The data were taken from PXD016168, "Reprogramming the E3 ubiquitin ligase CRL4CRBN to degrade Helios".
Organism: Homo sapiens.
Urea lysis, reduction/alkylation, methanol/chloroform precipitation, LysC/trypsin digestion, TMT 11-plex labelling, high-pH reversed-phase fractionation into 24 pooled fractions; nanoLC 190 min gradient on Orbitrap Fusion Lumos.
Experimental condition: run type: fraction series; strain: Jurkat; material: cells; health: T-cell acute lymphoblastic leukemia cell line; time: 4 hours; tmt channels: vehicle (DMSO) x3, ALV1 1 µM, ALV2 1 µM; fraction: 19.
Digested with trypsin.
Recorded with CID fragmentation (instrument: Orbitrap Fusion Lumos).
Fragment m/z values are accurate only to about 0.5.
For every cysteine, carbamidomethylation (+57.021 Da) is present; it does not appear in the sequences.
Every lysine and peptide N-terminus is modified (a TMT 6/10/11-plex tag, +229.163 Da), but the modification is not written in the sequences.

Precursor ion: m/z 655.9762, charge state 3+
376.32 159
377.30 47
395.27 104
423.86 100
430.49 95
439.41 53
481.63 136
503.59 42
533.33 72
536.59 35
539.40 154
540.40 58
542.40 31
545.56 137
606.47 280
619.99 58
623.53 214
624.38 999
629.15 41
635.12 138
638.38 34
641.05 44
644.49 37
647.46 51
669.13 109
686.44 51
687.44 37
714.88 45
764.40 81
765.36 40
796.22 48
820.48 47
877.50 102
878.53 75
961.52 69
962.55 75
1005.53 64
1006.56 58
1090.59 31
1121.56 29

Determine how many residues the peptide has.
Residues: 12.

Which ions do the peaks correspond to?
376.32 (y1) | 377.30 (y1 isotope) | 423.86 (y4++) | 430.49 (b6-H2O++) | 439.41 (b6++) | 539.40 (y2) | 540.40 (y2 isotope) | 545.56 (y6++) | 641.05 (b9++) | 686.44 (y3) | 764.40 (b5) | 765.36 (b5 isotope) | 877.50 (b6) | 961.52 (y5) | 1005.53 (b7)

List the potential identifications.
DGTCTLQDCM[+15.9949]YK, high

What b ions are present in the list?
b5, b6, b7 and b9.

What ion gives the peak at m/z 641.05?
m/z 641.05 is due to b9++, that is, the first 9 residues (DGTCTLQDC), charge 2+.

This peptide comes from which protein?
RNA polymerase II elongation factor ELL (ELL, P55199), residues 256 to 267.